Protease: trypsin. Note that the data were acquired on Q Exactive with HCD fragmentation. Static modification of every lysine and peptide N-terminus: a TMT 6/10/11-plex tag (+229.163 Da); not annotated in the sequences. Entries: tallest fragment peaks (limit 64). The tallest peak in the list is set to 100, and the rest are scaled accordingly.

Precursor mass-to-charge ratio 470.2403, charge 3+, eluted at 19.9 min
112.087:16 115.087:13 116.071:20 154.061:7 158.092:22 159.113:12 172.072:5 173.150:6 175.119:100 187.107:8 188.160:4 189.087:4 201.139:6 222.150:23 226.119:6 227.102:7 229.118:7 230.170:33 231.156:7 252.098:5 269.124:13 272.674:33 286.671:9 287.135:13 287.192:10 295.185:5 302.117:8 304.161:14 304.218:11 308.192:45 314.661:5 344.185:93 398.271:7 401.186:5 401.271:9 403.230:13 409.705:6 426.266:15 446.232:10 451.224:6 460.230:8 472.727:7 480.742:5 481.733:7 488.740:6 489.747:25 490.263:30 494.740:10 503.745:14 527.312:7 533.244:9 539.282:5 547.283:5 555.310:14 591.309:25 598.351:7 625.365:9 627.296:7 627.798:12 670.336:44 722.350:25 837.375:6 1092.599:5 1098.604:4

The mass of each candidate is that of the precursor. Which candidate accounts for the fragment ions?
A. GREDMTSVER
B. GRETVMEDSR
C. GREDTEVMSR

A, which is GREDMTSVER. Totals of matched b and y ions: 14 for A, 5 for B and 7 for C.

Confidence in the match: near certain
What each peak is:
112.087	imm. R-17
158.092	y1-17
159.113	int SV-28
175.119	y1
187.107	int SV
189.087	int TS
222.150	b2(2+)
229.118	int VE
230.170	intact tag
286.671	b3(2+)
287.135	y2-17
287.192	b1
304.161	y2
344.185	b4(2+)
403.230	y3
409.705	b5(2+)
426.266	b2-17
451.224	b6-18(2+)
460.230	b6(2+)
490.263	y4
494.740	b7-18(2+)
503.745	b7(2+)
555.310	b3-17
591.309	y5
670.336	b4-17
722.350	y6
837.375	y7